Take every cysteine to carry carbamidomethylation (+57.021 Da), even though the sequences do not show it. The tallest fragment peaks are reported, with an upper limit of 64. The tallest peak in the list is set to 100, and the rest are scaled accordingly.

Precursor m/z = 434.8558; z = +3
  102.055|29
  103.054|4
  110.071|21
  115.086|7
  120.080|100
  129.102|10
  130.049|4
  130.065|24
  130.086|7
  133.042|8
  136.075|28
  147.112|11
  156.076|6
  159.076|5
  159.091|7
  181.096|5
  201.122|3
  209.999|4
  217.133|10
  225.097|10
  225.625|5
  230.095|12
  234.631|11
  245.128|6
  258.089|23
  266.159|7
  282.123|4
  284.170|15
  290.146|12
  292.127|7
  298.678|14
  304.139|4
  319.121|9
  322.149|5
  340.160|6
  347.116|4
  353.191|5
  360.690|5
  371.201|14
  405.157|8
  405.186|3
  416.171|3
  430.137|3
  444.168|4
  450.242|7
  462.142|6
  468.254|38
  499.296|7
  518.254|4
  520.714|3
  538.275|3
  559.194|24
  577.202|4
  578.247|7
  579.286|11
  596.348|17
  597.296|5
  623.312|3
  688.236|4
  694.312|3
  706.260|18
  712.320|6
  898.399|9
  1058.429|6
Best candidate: FPCWDEPSHK (confidence 99%)
Elemental formula: C59H79N15O17S; Calculated monoisotopic mass: 1301.5499 Da; Share of listed intensity explained: 74%; Bonds covered: 9 of 9; Protein: Aminopeptidase (LOC116307796, A0A6P8J852); Peptide ends: one end was not made by the enzyme
Marked peaks:
  102.055|29 E immonium
  103.054|4 none
  110.071|21 H immonium
  115.086|7 none
  120.080|100 F immonium
  129.102|10 y1-H2O
  130.049|4 none
  130.065|24 none
  130.086|7 y1-NH3
  133.042|8 C(cam) immonium
  136.075|28 none
  147.112|11 y1
  156.076|6 none
  159.076|5 none
  159.091|7 W immonium
  181.096|5 none
  201.122|3 none
  209.999|4 none
  217.133|10 a2
  225.097|10 internal-SH
  225.625|5 y4-H2O²⁺
  230.095|12 internal-PC-CO
  234.631|11 y4²⁺
  245.128|6 b2
  258.089|23 internal-PC
  266.159|7 y2-H2O
  282.123|4 none
  284.170|15 y2
  290.146|12 y5-H2O²⁺
  292.127|7 none
  298.678|14 none
  304.139|4 internal-PSH-H2O
  319.121|9 internal-CW-CO
  322.149|5 internal-PSH
  340.160|6 none
  347.116|4 internal-CW
  353.191|5 y3-H2O
  360.690|5 none
  371.201|14 y3
  405.157|8 b3
  405.186|3 none
  416.171|3 none
  430.137|3 none
  444.168|4 internal-PCW
  450.242|7 y4-H2O
  462.142|6 internal-CWD
  468.254|38 y4
  499.296|7 none
  518.254|4 none
  520.714|3 y8-H2O²⁺
  538.275|3 none
  559.194|24 internal-PCWD
  577.202|4 none
  578.247|7 y9²⁺
  579.286|11 y5-H2O
  596.348|17 none
  597.296|5 y5
  623.312|3 none
  688.236|4 internal-PCWDE
  694.312|3 y6-H2O
  706.260|18 b5
  712.320|6 y6
  898.399|9 y7
  1058.429|6 y8

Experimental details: Sample species: Actinia fragacea. Recorded for this sample: extract: SDT buffer protein extract, trypsin digest. The digesting enzyme was trypsin. MS2 spectra: HCD, acquired on Q Exactive HF.